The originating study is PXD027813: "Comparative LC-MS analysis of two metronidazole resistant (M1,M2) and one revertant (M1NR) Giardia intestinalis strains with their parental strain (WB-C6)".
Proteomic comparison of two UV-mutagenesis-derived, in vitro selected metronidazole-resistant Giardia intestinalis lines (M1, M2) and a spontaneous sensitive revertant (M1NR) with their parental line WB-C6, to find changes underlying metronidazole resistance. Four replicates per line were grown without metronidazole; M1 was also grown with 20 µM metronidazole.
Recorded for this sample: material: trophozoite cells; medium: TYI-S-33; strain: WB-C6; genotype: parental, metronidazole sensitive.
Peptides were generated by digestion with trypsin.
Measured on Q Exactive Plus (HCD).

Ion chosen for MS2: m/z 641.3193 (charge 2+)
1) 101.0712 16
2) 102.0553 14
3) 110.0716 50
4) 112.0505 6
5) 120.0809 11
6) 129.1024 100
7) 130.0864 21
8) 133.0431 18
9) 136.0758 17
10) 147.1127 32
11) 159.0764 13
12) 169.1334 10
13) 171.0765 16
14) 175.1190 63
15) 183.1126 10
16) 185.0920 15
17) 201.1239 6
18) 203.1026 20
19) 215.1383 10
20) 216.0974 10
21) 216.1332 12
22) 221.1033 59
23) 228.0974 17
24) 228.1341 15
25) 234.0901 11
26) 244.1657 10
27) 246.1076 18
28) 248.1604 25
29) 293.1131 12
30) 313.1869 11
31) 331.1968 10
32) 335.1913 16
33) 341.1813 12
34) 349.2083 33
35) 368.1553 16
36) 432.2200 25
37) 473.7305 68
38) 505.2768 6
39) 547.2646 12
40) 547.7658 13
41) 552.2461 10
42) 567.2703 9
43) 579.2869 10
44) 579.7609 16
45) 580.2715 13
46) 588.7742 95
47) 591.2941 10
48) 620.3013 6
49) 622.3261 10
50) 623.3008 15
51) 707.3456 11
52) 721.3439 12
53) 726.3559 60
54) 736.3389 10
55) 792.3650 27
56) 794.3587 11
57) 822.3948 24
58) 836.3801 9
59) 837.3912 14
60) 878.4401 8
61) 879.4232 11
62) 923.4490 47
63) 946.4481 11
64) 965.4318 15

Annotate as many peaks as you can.
175.12  y1+
505.28  y5+
620.30  y6+
721.34  y7+
822.39  y8+
923.45  y9+
246.11  b3+
965.43  b10+
228.10  b3-H2O+
341.18  b4-H2O+

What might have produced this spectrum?
SGTITTTDTSAAR, probability 99%

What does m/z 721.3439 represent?
m/z 721.3439 is y7+: the last 7 residues (TDTSAAR), charge 1+.

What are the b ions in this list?
b3 and b10.

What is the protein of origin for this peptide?
Uncharacterized protein (GL50803_0041619, A8B909, Giardia intestinalis), residues 426 to 438.

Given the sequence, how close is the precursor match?
Taking 641.3177 as the calculated m/z, the error equals +2.5 ppm.